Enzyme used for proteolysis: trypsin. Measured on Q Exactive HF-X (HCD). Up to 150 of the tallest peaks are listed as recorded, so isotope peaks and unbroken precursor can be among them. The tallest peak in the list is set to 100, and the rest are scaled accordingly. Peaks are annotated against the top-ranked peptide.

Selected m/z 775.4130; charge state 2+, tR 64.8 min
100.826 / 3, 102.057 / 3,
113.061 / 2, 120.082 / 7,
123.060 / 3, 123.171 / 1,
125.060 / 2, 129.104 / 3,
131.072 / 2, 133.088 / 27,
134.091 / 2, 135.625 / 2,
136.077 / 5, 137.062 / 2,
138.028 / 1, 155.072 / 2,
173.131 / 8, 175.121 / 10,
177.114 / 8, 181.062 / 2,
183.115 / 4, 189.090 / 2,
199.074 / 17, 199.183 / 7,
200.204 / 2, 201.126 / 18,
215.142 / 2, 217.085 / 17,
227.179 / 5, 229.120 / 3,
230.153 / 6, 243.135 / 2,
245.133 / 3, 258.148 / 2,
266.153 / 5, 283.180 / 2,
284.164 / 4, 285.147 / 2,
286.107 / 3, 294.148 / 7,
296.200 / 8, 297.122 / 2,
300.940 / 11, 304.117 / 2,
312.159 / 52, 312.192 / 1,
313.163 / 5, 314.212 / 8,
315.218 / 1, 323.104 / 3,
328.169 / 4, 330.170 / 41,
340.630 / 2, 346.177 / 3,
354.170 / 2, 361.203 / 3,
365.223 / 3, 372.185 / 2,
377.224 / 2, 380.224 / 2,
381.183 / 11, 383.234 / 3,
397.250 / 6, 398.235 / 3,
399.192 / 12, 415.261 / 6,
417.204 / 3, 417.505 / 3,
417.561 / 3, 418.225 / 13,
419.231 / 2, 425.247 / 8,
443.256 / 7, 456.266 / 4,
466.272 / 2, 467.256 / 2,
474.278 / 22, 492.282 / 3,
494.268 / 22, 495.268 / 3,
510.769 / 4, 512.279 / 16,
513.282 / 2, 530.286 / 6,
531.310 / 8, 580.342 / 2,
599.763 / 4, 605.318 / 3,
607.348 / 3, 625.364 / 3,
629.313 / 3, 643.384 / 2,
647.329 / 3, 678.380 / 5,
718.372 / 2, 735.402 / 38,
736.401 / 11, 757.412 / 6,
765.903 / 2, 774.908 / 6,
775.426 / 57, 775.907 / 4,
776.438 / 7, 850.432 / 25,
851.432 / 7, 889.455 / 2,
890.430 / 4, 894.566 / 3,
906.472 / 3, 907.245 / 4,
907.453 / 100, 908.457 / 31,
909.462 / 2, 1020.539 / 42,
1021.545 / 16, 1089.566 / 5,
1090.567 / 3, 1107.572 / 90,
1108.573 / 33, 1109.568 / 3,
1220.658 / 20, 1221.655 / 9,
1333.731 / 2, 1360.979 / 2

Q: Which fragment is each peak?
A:
- 907.45: y8
- 1107.57: y10
- 312.16: b3-H2O
- 1020.54: y9
- 330.17: b3
- 735.40: y6
- 1108.57: y10 13C
- 908.46: y8 13C
- 850.43: y7
- 1220.66: y11
- 201.13: internal-SL
- 217.09: b2
- 199.07: b2-H2O
- 1021.55: y9 13C
- 512.28: b5-H2O
- 418.23: y3
- 736.40: y6 13C
- 175.12: y1
- 1221.66: y11 13C
- 425.25: b4-H2O
- 296.20: internal-SLL-H2O
- 314.21: internal-SLL
- 173.13: internal-SL-CO
- 531.31: y4
- 120.08: imm F
- 199.18: internal-LL-CO
- 443.26: b4
- 851.43: y7 13C
- 415.26: a4
- 530.29: b5
- 678.38: y5
- 313.16: b3-H2O 13C
- 227.18: internal-LL
- 1089.57: y10-H2O
- 510.77: y9^2
- 890.43: y8-NH3
- 183.12: internal-SL-H2O
- 417.20: y7-NH3^2
- 102.06: a1
- 1109.57: y10 13C2
- 625.36: b6-H2O
- 361.20: y2
- 1090.57: y10-H2O 13C
- 419.23: y3 13C
- 718.37: y6-NH3
- 258.15: internal-SLG
- 189.09: a2
- 909.46: y8 13C2
- 513.28: b5-H2O 13C
- 315.22: internal-SLL 13C

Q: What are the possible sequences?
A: ESLLSLGN[Deamidated]GFLGWR (confidence 99%)

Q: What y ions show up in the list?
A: y1, y2, y3, y4, y5, y6, y7, y8, y9, y10 and y11.

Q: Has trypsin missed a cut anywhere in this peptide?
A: None present.

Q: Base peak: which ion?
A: Ion y8 is the peak at m/z 907.453: the last 8 residues (GNGFLGWR), charge 1+.